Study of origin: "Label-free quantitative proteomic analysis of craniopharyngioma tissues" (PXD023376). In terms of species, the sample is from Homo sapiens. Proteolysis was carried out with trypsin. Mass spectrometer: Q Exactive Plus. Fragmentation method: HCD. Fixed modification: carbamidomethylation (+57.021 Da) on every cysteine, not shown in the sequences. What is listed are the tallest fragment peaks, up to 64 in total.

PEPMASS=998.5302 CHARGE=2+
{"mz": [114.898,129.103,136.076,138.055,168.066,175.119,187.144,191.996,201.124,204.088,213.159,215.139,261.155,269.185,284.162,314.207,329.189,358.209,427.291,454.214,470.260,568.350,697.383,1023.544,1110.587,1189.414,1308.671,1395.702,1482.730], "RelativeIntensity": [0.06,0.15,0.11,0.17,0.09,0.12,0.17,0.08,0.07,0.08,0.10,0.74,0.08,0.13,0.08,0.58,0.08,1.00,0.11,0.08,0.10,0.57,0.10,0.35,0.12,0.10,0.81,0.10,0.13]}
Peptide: TLVLSSSPTSPTQEPLPGGK (99%)
Theoretical neutral mass: 1995.0524 Da; Precursor error: -3.3 ppm; Explained intensity: 80%; Backbone bonds with an ion: 12 of 19; Protein match: Rab-3A-interacting protein (RAB3IP, Q96QF0); Position in protein: 257-276; Observed mass: 1995.046 Da
Labelled peaks:
y4	358.21
y13	1308.67
b2	215.14
b3	314.21
y6	568.35
y10	1023.54
a2	187.14
y1-H2O	129.10
y15	1482.73
y11	1110.59
b4	427.29
y14	1395.70
int. LV	213.16
y7	697.38
y3	261.16
int. LS	201.12